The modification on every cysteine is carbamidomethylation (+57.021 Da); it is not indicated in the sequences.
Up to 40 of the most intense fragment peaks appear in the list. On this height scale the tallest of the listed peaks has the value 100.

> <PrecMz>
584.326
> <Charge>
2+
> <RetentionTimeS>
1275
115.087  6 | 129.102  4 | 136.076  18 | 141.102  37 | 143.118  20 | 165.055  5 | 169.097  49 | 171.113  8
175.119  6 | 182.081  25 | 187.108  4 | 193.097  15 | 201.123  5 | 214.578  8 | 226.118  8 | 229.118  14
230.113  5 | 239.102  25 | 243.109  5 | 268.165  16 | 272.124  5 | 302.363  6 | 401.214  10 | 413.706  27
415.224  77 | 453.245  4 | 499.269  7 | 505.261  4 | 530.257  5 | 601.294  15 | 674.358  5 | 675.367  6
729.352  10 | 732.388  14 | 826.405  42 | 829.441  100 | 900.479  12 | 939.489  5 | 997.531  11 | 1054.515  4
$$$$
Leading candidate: GLPAPGGIQSE(me)K (fairly confident)
Modifications: methylation on E11; Molecular formula: C51H86N14O17; Explained intensity: 58%; Taxon: Legionella pneumophila
Annotated peaks:
y1-H2O	129.102
internal PA-CO	141.102
a2	143.118
internal PA	169.097
b2	171.113
internal APG	226.118
b3	268.165
y8 2+	415.224
internal PGGIQ	453.245
y10 2+	499.269
y4	505.261
y6	675.367
y7	732.388
y8	829.441
y9	900.479
y10	997.531

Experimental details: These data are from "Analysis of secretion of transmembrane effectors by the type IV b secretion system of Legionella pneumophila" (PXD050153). The sample derives from Legionella pneumophila. Protease used: trypsin. Fragment spectra were generated by HCD and measured on Q Exactive.